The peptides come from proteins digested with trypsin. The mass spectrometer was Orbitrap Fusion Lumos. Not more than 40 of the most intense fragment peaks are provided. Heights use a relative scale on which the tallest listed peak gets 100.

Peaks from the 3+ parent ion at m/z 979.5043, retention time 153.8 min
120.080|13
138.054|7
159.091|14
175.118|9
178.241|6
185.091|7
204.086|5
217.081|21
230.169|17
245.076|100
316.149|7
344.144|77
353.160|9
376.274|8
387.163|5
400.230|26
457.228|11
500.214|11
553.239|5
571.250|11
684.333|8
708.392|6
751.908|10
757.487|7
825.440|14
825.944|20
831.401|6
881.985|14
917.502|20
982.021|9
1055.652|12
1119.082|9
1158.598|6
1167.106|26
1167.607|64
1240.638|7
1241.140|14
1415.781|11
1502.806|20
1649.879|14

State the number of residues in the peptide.
25 residues.

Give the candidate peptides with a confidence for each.
1) DEVLFPSWEALFSGSSEGQLK(tmt)PGAR: 0.99

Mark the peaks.
F immonium 120.080, W immonium 159.091, y(1) 175.118, internal-PS 185.091, a(2) 217.081, tag ion 230.169, b(2) 245.076, a(3) 316.149, b(3) 344.144, internal-WEA 387.163, y(4) 400.230, b(4) 457.228, internal-PSWE 500.214, internal-PSWEA 571.250, internal-PSWEAL 684.333, y(12)++ 708.392, y(13)++ 751.908, y(5) 757.487, y(14)++ 825.440, y(14)++ M+1 825.944, y(15)++ 881.985, y(16)++ 917.502, y(17)++ 982.021, y(8) 1055.652, y(20)-NH3++ 1158.598, y(20)++ 1167.106, y(20)++ M+1 1167.607, y(21)++ 1240.638, y(21)++ M+1 1241.140, y(12) 1415.781, y(13) 1502.806, y(14) 1649.879

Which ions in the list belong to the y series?
y1, y4, y5, y8, y12, y13, y14, y15, y16, y17, y20 and y21.

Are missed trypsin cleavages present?
No.

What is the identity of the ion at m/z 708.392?
That peak, m/z 708.392, is y(12)++: the last 12 residues (GSSEGQLKPGAR), charge 2+.

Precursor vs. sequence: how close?
Referenced to the computed m/z of 979.5046, the error is -0.3 ppm.